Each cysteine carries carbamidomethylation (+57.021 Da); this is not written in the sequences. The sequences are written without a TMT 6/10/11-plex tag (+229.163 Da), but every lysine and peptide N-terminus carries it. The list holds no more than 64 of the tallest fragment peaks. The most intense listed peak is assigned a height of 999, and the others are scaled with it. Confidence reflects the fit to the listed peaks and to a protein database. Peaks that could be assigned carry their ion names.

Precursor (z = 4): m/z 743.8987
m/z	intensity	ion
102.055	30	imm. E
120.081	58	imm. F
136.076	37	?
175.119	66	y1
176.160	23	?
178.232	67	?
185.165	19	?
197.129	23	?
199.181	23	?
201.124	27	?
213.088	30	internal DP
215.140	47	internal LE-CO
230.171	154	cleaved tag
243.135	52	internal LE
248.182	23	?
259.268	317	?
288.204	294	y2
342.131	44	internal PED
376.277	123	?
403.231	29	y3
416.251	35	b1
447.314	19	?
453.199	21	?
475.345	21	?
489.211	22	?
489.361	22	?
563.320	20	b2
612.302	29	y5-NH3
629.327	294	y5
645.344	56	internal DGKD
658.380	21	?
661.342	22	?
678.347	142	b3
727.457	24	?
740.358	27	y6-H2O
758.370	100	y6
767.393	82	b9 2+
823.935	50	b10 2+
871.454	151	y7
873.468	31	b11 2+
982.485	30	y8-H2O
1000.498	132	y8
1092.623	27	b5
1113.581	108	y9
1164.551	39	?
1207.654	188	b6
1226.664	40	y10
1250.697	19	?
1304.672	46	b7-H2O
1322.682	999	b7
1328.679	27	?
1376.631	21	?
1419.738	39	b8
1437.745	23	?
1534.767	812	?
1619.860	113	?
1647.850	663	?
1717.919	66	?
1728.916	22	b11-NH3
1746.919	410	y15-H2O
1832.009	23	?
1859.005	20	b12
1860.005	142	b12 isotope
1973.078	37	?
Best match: WFDGKDDPNLVILEIEPEDIR via the M+1 peak
ID confidence: high, 85%
Runners-up: none
Mods: only the fixed ones
Bond coverage: 18 of 20
Species: Bacillus subtilis
Precursor neutral mass: 2971.566 Da (M+1 peak)
Order not fixed by the main ion series: G4-K5, P17-E18

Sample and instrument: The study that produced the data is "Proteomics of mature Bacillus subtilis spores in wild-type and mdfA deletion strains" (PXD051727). The biological material was derived from Bacillus subtilis PY79. Recorded for this sample: strain: PY79; material: mature spores; extract: high pH reversed-phase peptide fraction; fraction: 3. The peptides result from digestion with trypsin. Measurements were performed with Orbitrap Fusion as the instrument.